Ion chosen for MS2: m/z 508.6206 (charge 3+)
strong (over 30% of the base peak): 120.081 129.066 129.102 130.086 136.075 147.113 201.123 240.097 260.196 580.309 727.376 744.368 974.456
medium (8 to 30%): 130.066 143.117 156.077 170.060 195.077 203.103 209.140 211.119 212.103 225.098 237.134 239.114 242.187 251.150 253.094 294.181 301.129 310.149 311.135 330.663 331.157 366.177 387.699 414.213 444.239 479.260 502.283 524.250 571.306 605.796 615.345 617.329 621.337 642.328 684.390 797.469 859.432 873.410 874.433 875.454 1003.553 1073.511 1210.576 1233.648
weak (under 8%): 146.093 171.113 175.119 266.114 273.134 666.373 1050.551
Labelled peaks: 120.081 imm(F), 129.102 y1-H2O, 130.086 y1-NH3, 147.113 y1, 242.187 b2, 294.181 y2, 479.260 y4, 571.306 b5, 580.309 y5, 684.390 b6, 727.376 y6, 797.469 b7
Rank 1: KLEEALLFTGQFK
ID confidence: 0.99
Mods: none
Theoretical neutral mass: 1522.8395 Da
Precursor error: +0.3 ppm
Bonds covered: 8 of 12
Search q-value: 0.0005
Neutral mass: 1522.840 Da

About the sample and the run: Proteins were cut into peptides with trypsin. Recorded on Q Exactive HF.